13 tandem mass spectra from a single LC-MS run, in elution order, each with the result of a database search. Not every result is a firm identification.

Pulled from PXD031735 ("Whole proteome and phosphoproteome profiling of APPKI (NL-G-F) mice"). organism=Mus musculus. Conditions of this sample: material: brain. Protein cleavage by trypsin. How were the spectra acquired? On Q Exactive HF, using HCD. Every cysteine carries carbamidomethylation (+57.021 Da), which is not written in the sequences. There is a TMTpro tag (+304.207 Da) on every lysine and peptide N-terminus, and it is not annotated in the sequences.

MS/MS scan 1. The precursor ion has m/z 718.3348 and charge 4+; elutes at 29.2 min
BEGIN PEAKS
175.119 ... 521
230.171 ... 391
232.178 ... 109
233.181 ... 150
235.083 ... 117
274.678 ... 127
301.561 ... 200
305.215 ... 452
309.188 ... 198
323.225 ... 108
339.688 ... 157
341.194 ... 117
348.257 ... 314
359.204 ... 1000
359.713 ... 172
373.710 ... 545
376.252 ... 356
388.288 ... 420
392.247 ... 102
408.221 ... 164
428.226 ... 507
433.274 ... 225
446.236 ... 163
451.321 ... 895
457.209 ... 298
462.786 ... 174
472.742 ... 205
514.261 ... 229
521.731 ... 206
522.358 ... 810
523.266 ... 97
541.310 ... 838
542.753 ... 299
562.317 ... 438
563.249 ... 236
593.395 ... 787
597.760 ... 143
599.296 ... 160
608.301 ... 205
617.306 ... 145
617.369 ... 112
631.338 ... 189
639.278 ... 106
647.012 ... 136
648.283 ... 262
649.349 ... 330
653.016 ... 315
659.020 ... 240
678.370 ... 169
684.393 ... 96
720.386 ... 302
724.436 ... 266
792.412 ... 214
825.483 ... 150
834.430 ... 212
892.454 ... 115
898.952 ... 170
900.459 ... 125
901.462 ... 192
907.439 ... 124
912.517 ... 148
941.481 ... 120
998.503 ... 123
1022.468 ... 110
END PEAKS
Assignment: AGESANTKDS[Phospho]VDDNHLS[Phospho]PSR picked at isotope +2
P(correct): 95%
Marked peaks: {"y1": 175.12, "y3": 359.20, "b1": 376.25, "b2": 433.27, "b3": 562.32, "b4": 649.35, "b5": 720.39, "b6": 834.43, "b8 2+": 684.39, "y3-H2O": 341.19, "y4-H3PO4": 428.23, "y5-H3PO4": 541.31, "y6-H3PO4": 678.37, "y6-H3PO4 2+": 339.69, "y7-H3PO4": 792.41, "y8-H3PO4": 907.44, "y9-H3PO4": 1022.47, "b4-H2O": 631.34, "a1": 348.26, "whole tag": 305.22}

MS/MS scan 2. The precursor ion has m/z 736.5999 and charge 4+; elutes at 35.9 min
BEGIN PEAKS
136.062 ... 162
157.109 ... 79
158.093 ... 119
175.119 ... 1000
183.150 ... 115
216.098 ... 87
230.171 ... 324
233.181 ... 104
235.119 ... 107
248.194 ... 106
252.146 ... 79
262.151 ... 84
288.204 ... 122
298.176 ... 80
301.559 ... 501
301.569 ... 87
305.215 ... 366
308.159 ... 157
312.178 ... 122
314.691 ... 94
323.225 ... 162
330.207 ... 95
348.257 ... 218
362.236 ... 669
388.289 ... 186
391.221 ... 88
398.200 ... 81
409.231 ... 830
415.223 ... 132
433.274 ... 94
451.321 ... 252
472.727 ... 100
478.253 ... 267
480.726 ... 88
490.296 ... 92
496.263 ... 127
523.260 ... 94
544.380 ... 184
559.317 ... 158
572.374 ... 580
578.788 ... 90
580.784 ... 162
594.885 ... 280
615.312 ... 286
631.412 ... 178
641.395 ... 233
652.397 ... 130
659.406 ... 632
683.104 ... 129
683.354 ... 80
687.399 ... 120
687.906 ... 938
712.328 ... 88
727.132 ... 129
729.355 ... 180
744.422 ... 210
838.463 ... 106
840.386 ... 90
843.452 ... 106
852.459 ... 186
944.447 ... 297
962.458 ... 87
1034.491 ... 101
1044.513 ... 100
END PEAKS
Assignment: GPLSPKDS[Phospho]DSEVSQNHS[Phospho]PHR picked at isotope +1
P(correct): 85%
Close rivals: GPLSPKDSDS[Phospho]EVSQNHS[Phospho]PHR picked at isotope +1 (prob. 15%)
Marked peaks for the first candidate: {"y1": 175.12, "y2": 312.18, "y3": 409.23, "b1": 362.24, "b3": 572.37, "b4": 659.41, "b6 2+": 594.89, "b7 2+": 652.40, "y1-H2O": 157.11, "y1-NH3": 158.09, "y3-H2O": 391.22, "y4-H3PO4": 478.25, "y5-H3PO4": 615.31, "y5-H3PO4 2+": 308.16, "y6-H3PO4": 729.36, "y8-H3PO4": 944.45, "y8-H3PO4 2+": 472.73, "b4-H2O": 641.40, "b9-H3PO4 2+": 744.42, "b11-H3PO4 2+": 852.46, "a3": 544.38, "a4": 631.41, "internal-SQ": 216.10, "internal-PH": 235.12, "internal-PLS": 298.18, "whole tag": 305.22}

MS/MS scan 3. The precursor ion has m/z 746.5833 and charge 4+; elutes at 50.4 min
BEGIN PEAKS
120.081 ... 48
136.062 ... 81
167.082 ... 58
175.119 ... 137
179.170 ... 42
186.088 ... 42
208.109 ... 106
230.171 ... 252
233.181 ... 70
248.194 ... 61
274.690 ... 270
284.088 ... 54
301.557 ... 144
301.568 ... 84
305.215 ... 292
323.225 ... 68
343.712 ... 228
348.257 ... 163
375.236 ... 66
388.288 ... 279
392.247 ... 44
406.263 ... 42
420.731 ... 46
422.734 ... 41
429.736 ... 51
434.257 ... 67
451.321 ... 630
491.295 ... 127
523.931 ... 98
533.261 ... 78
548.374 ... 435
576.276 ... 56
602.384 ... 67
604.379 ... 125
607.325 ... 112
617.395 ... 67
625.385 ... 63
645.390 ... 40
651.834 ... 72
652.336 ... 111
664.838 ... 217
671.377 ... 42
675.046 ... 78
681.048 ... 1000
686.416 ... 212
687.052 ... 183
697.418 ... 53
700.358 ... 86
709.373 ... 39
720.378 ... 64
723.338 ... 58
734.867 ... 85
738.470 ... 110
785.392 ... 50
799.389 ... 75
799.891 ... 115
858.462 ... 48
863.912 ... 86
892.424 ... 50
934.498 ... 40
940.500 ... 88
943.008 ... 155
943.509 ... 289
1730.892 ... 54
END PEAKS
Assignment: WLHSGRGDDAS[Phospho]EEGQN[Deamidated]GS[Phospho]SPK
P(correct): 45%
Close rivals: WLHSGRGDDAS[Phospho]EEGQNGSS[Phospho]PK picked at isotope +1 (prob. 40%); none of these (prob. 15%)
Marked peaks for the first candidate: {"y1": 451.32, "y2": 548.37, "y2 2+": 274.69, "b1": 491.30, "b2": 604.38, "b8 2+": 607.33, "b9 2+": 664.84, "b10 2+": 700.36, "y3-H2O": 617.40, "b11-H3PO4 2+": 734.87, "b12-H3PO4 2+": 799.39, "b13-H3PO4 2+": 863.91, "b14-H3PO4 2+": 892.42, "whole tag": 305.22, "b12-H3PO4 2+ isotope": 799.89}

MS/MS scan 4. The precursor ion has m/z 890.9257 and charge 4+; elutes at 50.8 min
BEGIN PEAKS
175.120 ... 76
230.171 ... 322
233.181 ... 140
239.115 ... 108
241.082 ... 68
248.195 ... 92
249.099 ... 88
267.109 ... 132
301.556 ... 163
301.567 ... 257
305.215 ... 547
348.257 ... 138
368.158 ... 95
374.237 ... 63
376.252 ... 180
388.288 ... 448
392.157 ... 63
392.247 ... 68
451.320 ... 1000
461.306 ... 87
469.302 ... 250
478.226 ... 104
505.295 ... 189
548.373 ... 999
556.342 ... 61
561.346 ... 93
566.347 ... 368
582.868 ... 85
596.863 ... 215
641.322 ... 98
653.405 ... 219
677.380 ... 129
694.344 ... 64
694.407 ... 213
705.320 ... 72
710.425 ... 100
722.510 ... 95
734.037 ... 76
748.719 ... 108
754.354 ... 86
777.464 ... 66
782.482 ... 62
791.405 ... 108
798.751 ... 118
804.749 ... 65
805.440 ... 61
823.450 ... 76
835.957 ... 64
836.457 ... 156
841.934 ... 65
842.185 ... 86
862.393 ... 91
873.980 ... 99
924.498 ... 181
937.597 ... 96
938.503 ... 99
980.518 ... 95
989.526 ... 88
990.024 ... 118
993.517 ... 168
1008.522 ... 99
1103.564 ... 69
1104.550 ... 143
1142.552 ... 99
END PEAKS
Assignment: AEKPSALNS[Phospho]EEETHEQS[Phospho]TEQDK picked at isotope +1
P(correct): 90%
Marked peaks: {"y1": 451.32, "y2": 566.35, "y3": 694.41, "y4": 823.45, "y5": 924.50, "b1": 376.25, "b2": 505.30, "b3": 937.60, "b3 2+": 469.30, "b5 2+": 561.35, "b6 2+": 596.86, "b7 2+": 653.41, "b8 2+": 710.43, "y3-NH3": 677.38, "y4-H2O": 805.44, "y6-H3PO4": 993.52, "y9-H3PO4 2+": 694.34, "b11-H3PO4 2+": 873.98, "b12-H3PO4 2+": 938.50, "a1": 348.26, "internal-ETH": 368.16, "whole tag": 305.22}

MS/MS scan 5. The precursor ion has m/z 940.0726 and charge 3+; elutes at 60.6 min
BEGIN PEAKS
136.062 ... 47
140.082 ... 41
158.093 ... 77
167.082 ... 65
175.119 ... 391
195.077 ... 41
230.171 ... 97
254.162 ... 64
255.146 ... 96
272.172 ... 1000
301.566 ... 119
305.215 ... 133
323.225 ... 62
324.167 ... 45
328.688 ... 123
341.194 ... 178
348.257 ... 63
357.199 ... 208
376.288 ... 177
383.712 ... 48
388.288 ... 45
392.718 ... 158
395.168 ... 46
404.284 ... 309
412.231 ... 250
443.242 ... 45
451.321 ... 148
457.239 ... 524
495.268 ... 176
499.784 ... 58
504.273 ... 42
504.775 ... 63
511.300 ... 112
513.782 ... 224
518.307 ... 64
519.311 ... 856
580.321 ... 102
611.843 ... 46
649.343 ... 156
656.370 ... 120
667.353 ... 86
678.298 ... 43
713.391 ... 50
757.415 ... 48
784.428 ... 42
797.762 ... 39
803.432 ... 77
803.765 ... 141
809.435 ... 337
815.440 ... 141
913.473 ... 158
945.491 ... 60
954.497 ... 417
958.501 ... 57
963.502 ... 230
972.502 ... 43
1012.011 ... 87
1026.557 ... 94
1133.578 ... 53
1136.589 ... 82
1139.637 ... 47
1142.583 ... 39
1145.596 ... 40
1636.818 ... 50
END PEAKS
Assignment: VDHGAEIIT[Phospho]QSPSRS[Phospho]S[Phospho]VAS[Phospho]PR
P(correct): 25%
Close rivals: VDHGAEIIT[Phospho]QS[Phospho]PSRSS[Phospho]VAS[Phospho]PR (prob. 20%); VDHGAEIIT[Phospho]QSPS[Phospho]RSS[Phospho]VAS[Phospho]PR (prob. 15%); VDHGAEIITQS[Phospho]PSRS[Phospho]S[Phospho]VAS[Phospho]PR (prob. 10%); none of these (prob. 30%)
Marked peaks for the first candidate: {"y1": 175.12, "y2": 272.17, "b1": 404.28, "b2": 519.31, "b3": 656.37, "b3 2+": 328.69, "b4": 713.39, "b4 2+": 357.20, "b5": 784.43, "b5 2+": 392.72, "b6": 913.47, "b6 2+": 457.24, "b7": 1026.56, "b7 2+": 513.78, "b8": 1139.64, "y1-NH3": 158.09, "y2-H2O": 254.16, "y2-NH3": 255.15, "y3-H3PO4": 341.19, "y4-H3PO4": 412.23, "y5-H3PO4": 511.30, "y6-H3PO4": 678.30, "b5-H2O 2+": 383.71, "b7-H2O 2+": 504.78, "b9-H3PO4 2+": 611.84, "a1": 376.29, "internal-HGAE": 395.17, "whole tag": 305.22}

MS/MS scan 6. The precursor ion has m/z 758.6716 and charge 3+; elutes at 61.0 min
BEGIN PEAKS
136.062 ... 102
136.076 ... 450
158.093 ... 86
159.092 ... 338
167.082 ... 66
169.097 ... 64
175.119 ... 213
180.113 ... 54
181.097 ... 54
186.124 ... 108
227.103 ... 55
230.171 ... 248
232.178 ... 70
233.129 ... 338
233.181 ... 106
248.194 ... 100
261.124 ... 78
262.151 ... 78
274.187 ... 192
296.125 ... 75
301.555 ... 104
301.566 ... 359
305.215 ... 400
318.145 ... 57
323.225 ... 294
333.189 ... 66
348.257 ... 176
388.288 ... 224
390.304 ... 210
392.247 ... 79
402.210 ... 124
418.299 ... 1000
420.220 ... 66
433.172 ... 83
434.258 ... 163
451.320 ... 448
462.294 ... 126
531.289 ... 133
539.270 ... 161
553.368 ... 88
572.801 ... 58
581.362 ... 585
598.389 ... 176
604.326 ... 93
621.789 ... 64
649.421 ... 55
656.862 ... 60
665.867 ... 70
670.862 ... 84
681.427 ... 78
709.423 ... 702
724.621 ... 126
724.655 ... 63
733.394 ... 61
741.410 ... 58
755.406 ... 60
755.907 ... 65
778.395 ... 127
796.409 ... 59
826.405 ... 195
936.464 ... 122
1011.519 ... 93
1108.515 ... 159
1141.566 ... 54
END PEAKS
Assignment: LYQPY[Phospho]GDSAGSLHS[Phospho]ASR picked at isotope +1
P(correct): 45%
Close rivals: LYQPYGDS[Phospho]AGSLHS[Phospho]ASR picked at isotope +1 (prob. 30%); LYQPYGDS[Phospho]AGS[Phospho]LHSASR picked at isotope +1 (prob. 5%); none of these (prob. 20%)
Marked peaks for the first candidate: {"y1": 175.12, "y2": 262.15, "y3": 333.19, "b1": 418.30, "b2": 581.36, "b3": 709.42, "y1-NH3": 158.09, "y4-H3PO4": 402.21, "y5-H3PO4": 539.27, "y8-H3PO4": 796.41, "a1": 390.30, "a2": 553.37, "a3": 681.43, "immonium Y": 136.08, "whole tag": 305.22}

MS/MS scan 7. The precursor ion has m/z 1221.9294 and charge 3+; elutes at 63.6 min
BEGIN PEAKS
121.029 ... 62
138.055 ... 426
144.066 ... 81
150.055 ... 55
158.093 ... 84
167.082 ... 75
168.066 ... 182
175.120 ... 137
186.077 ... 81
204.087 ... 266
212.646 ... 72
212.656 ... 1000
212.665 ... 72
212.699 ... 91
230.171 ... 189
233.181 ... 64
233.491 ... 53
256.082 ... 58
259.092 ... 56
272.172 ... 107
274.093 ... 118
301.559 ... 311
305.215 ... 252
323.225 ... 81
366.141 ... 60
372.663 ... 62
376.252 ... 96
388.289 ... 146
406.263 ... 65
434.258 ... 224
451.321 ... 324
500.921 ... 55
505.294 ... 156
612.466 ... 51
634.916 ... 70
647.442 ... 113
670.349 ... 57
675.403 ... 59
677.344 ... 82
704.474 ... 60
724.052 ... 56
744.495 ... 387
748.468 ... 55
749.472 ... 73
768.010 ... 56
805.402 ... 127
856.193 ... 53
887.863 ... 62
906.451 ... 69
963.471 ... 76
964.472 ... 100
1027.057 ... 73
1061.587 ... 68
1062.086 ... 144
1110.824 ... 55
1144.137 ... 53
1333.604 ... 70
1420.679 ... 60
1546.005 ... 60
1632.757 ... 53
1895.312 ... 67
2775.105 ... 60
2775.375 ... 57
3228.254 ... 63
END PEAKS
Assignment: EENQTGPTTT[Phospho]PS[Phospho]DTQDLDMKKPR picked at isotope +2
P(correct): 15%
Close rivals: EENQTGPT[Phospho]TTPS[Phospho]DTQDLDMKKPR picked at isotope +2 (prob. 15%); EENQTGPT[Phospho]TT[Phospho]PSDTQDLDMKKPR picked at isotope +2 (prob. 15%); EENQTGPTT[Phospho]T[Phospho]PSDTQDLDMKKPR picked at isotope +2 (prob. 10%); none of these (prob. 45%)
Marked peaks for the first candidate: {"y1": 175.12, "y2": 272.17, "y3": 704.47, "y7 2+": 748.47, "b1": 434.26, "b3": 677.34, "b4": 805.40, "b5": 906.45, "b6": 963.47, "y1-NH3": 158.09, "y19-NH3 2+": 1420.68, "a1": 406.26, "whole tag": 305.22, "b6 isotope": 964.47}

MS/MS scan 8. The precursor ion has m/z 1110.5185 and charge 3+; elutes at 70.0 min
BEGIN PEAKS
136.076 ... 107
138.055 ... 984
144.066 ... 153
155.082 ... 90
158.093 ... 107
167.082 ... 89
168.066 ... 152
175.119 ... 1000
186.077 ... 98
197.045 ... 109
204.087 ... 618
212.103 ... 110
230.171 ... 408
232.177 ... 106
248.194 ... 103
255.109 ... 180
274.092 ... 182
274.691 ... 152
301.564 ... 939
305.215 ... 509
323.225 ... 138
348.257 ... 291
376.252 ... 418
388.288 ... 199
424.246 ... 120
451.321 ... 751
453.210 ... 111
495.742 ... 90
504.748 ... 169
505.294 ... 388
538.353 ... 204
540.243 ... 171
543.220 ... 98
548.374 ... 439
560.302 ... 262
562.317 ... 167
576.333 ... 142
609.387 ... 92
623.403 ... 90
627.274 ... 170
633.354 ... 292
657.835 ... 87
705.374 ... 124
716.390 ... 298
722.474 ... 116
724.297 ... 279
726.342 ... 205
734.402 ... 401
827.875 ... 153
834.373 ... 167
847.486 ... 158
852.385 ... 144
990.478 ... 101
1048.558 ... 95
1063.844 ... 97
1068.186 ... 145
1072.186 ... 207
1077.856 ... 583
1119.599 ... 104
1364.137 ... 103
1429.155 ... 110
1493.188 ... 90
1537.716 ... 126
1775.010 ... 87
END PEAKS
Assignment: AEGATLSNATGAVESTSQAGDRGS[Phospho]VSSYDR picked at isotope +1
P(correct): 95%
Marked peaks: {"y1": 175.12, "y3": 453.21, "y4": 540.24, "y5": 627.27, "y6": 726.34, "b1": 376.25, "b2": 505.29, "b3": 562.32, "b4": 633.35, "b5": 734.40, "b6": 847.49, "b8": 1048.56, "b9": 1119.60, "y1-NH3": 158.09, "y8-H3PO4": 852.39, "y9-H3PO4 2+": 504.75, "y16-H3PO4 2+": 827.88, "b5-H2O": 716.39, "a1": 348.26, "immonium Y": 136.08, "whole tag": 305.22}

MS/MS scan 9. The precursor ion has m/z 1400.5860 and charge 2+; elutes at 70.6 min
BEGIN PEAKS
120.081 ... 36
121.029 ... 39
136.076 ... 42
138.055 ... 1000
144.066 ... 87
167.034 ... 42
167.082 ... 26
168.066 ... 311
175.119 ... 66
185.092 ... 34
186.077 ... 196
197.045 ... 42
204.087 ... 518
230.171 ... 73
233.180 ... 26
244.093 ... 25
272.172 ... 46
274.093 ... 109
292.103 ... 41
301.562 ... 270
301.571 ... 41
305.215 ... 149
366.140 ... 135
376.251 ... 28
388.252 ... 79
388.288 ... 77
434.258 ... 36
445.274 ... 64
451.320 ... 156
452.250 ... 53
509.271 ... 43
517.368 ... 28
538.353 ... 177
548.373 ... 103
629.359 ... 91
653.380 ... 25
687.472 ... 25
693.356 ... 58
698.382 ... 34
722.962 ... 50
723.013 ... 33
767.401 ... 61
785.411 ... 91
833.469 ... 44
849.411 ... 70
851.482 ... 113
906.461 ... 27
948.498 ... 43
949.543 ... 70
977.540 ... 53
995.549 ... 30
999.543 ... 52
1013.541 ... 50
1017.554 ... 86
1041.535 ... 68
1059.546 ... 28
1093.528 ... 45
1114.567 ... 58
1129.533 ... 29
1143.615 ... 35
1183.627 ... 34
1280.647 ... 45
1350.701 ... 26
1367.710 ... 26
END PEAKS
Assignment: M[Oxidation]GPSSS[Phospho]PIPS[Phospho]PS[Phospho]PS[Phospho]PTDSK
P(correct): 65%
Close rivals: M[Oxidation]GPSS[Phospho]SPIPS[Phospho]PS[Phospho]PS[Phospho]PTDSK (prob. 20%); none of these (prob. 15%)
Marked peaks for the first candidate: {"y1": 451.32, "y2": 538.35, "y3": 653.38, "y5": 851.48, "b1": 452.25, "b2": 509.27, "b4": 693.36, "y5-H2O": 833.47, "y7-H3PO4": 1017.55, "b2-CH4SO": 445.27, "b4-CH4SO": 629.36, "b6-H3PO4": 849.41, "b8-H3PO4": 1059.55, "b8-CH4SO": 1093.53, "whole tag": 305.22}

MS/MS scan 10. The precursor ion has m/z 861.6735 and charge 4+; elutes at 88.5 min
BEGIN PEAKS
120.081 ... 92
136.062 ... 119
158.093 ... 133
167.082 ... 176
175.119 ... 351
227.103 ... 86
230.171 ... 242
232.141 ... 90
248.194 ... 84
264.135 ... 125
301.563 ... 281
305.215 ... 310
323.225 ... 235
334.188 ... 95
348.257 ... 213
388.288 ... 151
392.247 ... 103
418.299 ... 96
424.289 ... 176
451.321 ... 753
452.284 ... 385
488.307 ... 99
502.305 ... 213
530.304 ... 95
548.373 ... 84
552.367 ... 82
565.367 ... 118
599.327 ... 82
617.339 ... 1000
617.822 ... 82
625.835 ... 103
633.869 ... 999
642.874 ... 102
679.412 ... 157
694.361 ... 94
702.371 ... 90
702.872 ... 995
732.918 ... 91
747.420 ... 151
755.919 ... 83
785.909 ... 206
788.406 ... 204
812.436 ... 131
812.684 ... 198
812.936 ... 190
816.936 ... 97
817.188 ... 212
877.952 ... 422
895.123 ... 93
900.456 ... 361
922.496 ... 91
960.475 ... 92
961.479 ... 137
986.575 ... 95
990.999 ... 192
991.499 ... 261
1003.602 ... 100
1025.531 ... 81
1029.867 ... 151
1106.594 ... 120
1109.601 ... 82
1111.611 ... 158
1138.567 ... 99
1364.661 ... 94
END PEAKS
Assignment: FLGGPARPPS[Phospho]PEPSPS[Phospho]PGPPRPADSLANGR picked at isotope +1
P(correct): 80%
Close rivals: none of these (prob. 20%)
Marked peaks: {"y1": 175.12, "y2": 232.14, "y5": 530.30, "y6": 617.34, "y9": 900.46, "y12 2+": 625.84, "y14 2+": 702.87, "b1": 452.28, "b2": 565.37, "b4": 679.41, "b7": 1003.60, "b7 2+": 502.31, "y1-NH3": 158.09, "y6-H2O": 599.33, "y14-NH3 2+": 694.36, "y16-H3PO4 2+": 785.91, "y18-H3PO4 2+": 877.95, "y20-H3PO4 2+": 991.00, "b7-NH3": 986.58, "b10-H3PO4 2+": 633.87, "a1": 424.29, "internal-PE": 227.10, "immonium F": 120.08, "whole tag": 305.22, "y20-H3PO4 2+ isotope": 991.50}

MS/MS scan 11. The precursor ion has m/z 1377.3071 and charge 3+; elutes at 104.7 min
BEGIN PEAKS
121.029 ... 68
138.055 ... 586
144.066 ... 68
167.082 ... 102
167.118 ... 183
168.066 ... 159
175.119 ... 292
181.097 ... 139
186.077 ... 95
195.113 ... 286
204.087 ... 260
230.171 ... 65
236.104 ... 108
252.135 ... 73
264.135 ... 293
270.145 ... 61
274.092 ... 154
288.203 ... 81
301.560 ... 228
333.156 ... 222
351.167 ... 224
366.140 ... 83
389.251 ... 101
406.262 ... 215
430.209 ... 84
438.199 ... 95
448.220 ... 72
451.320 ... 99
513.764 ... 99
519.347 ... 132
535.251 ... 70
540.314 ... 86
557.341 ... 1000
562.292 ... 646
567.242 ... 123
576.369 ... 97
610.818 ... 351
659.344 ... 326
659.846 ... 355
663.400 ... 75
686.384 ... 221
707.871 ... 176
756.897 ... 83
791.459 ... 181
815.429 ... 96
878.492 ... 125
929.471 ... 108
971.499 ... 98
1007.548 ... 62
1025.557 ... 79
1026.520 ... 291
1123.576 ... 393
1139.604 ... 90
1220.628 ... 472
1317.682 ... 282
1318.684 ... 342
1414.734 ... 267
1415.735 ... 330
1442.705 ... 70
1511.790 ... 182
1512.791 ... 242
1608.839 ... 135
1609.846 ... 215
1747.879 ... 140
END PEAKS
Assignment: TLGSQSFNTSDSTM[Oxidation]LT[Phospho]PPSS[Phospho]PPPPPPPNEEPATLR picked at isotope +2
P(correct): 25%
Close rivals: TLGSQSFNTSDS[Phospho]TM[Oxidation]LTPPSS[Phospho]PPPPPPPNEEPATLR picked at isotope +2 (prob. 15%); TLGSQSFNTSDS[Phospho]TM[Oxidation]LT[Phospho]PPSSPPPPPPPNEEPATLR picked at isotope +2 (prob. 10%); TLGSQSFNTSDSTM[Oxidation]LTPPS[Phospho]S[Phospho]PPPPPPPNEEPATLR picked at isotope +2 (prob. 10%); none of these (prob. 40%)
Marked peaks for the first candidate: {"y1": 175.12, "y2": 288.20, "y3": 389.25, "y5": 557.34, "y6": 686.38, "y7": 815.43, "y8": 929.47, "y9": 1026.52, "y9 2+": 513.76, "y10": 1123.58, "y10 2+": 562.29, "y11": 1220.63, "y11 2+": 610.82, "y12": 1317.68, "y12 2+": 659.34, "y13": 1414.73, "y13 2+": 707.87, "y14": 1511.79, "y15": 1608.84, "b1": 406.26, "b2": 519.35, "b3": 576.37, "b4": 663.40, "b5": 791.46, "b6": 878.49, "b7": 1025.56, "b8": 1139.60, "b11": 1442.71, "y5-NH3": 540.31, "b7-H2O": 1007.55, "internal-PP-CO": 167.12, "internal-PP": 195.11, "internal-PAT-H2O": 252.14, "internal-PAT": 270.15, "internal-PPNE": 438.20, "internal-PPPNE": 535.25, "internal-PPNEE": 567.24, "y12 2+ isotope": 659.85, "y12 isotope": 1318.68, "y13 isotope": 1415.74, "y14 isotope": 1512.79, "y15 isotope": 1609.85}

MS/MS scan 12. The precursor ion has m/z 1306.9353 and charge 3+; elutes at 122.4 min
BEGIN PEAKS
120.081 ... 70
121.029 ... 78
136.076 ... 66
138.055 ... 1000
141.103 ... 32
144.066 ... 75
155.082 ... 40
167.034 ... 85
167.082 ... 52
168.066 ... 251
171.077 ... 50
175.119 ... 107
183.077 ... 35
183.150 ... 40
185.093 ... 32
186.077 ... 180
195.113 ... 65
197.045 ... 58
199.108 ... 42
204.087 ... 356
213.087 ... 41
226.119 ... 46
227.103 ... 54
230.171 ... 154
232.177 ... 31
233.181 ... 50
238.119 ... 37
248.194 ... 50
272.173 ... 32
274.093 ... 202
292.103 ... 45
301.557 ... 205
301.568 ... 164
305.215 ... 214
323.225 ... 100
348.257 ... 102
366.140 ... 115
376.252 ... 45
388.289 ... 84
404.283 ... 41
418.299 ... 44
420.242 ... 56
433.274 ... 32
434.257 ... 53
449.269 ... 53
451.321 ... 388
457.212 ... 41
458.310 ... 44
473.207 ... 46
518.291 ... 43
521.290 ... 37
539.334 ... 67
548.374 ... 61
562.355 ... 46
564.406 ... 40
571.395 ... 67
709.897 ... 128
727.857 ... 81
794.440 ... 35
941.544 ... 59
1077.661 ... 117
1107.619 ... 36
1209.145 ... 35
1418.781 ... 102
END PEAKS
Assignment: SGS[Phospho]YLNSSINS[Phospho]AWSEHSLDPEDIRDELK picked at isotope +1
P(correct): 10%
Close rivals: SGS[Phospho]YLNS[Phospho]SINSAWSEHSLDPEDIRDELK picked at isotope +1 (prob. 10%); SGS[Phospho]YLNSSINSAWS[Phospho]EHSLDPEDIRDELK picked at isotope +1 (prob. 10%); SGS[Phospho]YLNSSINSAWSEHS[Phospho]LDPEDIRDELK picked at isotope +1 (prob. 10%); none of these (prob. 60%)
Marked peaks for the first candidate: {"y1": 451.32, "y2": 564.41, "y6": 1077.66, "y6 2+": 539.33, "y9": 1418.78, "y9 2+": 709.90, "b2": 449.27, "b3-H3PO4": 518.29, "b5-H3PO4": 794.44, "immonium Y": 136.08, "whole tag": 305.22}

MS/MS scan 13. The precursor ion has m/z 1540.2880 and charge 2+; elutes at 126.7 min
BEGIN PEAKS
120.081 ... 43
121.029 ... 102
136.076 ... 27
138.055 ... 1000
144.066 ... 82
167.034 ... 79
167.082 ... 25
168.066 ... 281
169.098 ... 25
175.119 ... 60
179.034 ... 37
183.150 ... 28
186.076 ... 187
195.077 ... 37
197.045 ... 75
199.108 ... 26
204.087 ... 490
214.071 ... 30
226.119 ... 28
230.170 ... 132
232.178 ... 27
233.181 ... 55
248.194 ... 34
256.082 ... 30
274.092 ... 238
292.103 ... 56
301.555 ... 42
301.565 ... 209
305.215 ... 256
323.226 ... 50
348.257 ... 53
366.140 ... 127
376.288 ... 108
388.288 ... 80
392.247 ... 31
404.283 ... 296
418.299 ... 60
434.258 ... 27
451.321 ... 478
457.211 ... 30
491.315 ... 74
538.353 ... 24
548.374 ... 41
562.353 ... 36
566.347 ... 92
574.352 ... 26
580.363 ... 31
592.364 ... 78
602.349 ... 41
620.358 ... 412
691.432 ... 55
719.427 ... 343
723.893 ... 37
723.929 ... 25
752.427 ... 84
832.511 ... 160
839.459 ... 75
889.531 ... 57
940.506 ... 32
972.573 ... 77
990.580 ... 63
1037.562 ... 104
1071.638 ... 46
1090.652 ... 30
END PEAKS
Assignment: VSEVIGTVSNTVAQNAS[Phospho]PTSWDK picked at isotope +1
P(correct): 80%
Close rivals: VSEVIGTVS[Phospho]NTVAQNASPTSWDK picked at isotope +1 (prob. 10%)
Marked peaks for the first candidate: {"y1": 451.32, "y2": 566.35, "y3": 752.43, "y4": 839.46, "y5": 940.51, "y6": 1037.56, "b1": 404.28, "b2": 491.32, "b3": 620.36, "b4": 719.43, "b5": 832.51, "b6": 889.53, "b7": 990.58, "b3-H2O": 602.35, "b7-H2O": 972.57, "b8-H2O": 1071.64, "a1": 376.29, "a3": 592.36, "a4": 691.43, "whole tag": 305.22}